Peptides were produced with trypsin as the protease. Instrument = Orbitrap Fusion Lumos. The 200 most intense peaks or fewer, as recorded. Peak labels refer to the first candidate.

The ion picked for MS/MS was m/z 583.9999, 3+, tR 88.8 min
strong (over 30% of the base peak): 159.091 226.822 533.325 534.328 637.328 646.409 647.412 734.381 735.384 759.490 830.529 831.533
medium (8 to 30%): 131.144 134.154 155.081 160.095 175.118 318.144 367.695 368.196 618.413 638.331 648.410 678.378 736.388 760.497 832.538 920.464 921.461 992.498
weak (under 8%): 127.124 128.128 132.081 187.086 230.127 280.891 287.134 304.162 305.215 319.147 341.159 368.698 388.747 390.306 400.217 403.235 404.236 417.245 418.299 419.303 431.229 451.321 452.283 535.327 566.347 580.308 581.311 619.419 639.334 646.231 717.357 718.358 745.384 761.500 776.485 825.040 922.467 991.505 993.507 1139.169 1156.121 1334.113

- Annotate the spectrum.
  175.118: y1, 304.162: y2, 417.245: y3, 580.308: y4, 637.328: y5, 734.381: y6, 367.695: y6++, 920.464: y7, 991.505: y8, 418.299: b1, 533.325: b2, 646.409: b3, 759.490: b4, 830.529: b5, 287.134: y2-NH3, 400.217: y3-NH3, 717.357: y6-NH3, 390.306: a1, 618.413: a3, 155.081: int(PG), 318.144: int(PGY), 341.159: int(WPG), 431.229: int(PGYI), 159.091: imm W, 305.215: intact tag, 127.124: reporter ion, 128.128: reporter ion, 131.144: reporter ion, 134.154: reporter ion, 160.095: imm W isotope, 319.147: int(PGY) isotope, 368.196: y6++ isotope, 368.698: y6++ 2nd isotope, 534.328: b2 isotope, 535.327: b2 2nd isotope, 581.311: y4 isotope, 619.419: a3 isotope, 647.412: b3 isotope, 648.410: b3 2nd isotope, 718.358: y6-NH3 isotope, 760.497: b4 isotope, 761.500: b4 2nd isotope, 831.533: b5 isotope, 832.538: b5 2nd isotope

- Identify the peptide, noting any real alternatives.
  (tmtpro)-LDIIAWPGYIER [0.99]

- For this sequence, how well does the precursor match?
  Compared with the calculated m/z (584.0001), the error amounts to -0.4 ppm.